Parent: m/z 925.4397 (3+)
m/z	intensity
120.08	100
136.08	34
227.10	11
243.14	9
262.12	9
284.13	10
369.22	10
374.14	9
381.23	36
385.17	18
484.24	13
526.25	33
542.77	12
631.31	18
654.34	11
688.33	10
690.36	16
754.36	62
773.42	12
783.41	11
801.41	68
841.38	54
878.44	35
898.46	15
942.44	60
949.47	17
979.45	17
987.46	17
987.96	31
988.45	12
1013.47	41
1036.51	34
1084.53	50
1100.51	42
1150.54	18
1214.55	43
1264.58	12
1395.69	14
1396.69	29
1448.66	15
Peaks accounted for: 381.23 [y3+ +PHK]; 754.36 [y6+ +PEM[Oxidation]]; 841.38 [y7+ +S]; 942.44 [y8+ +T]; 1013.47 [y9+ +A]; 1100.51 [y10+ +S]; 1214.55 [y11+ +N]; 1448.66 [y13+ +SF]; 987.46 [y18++]; 631.31 [b6+]; 688.33 [b7+ +G]; 801.41 [b8+ +L]; 898.46 [b9+ +P]; 1084.53 [b11+ +EG]; 690.36 [y6-CH4SO+]; 878.44 [y8-CH4SO+]; 949.47 [y9-CH4SO+]; 1036.51 [y10-CH4SO+]; 1150.54 [y11-CH4SO+]; 783.41 [b8-H2O+]; 1395.69 [b14-H2O+]; 773.42 [a8+]; 227.10 [PE internal]; 243.14 [IE internal]; 262.12 [FN internal]; 284.13 [PEG internal]; 374.14 [PEM[Oxidation] internal]; 385.17 [PSAE internal]; 484.24 [PSAEV internal]; 526.25 [PEGIE internal]; 120.08 [Imm-F]; 987.96 [y18++ isotope]
Proposed sequence: FPSAEVGLPEGIESFNSATSPEM[Oxidation]PHK, 98%
Calculated mass: 2773.2905 Da; Precursor error: +2.4 ppm; Intensity explained: 87%; Bonds covered: 13 of 25; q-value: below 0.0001; Order not shown by the fragments: F1-V6, E10-G11, I12-E13, S14-F15, P21-M23, P24-K26

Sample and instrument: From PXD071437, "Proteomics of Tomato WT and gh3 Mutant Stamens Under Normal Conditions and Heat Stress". Sample source (organism): Solanum lycopersicum. Sample details: strain: Micro-Tom; material: stamens from 10 mm floral buds. Digestion of the proteins employed trypsin. Mass spectrometer: Q Exactive.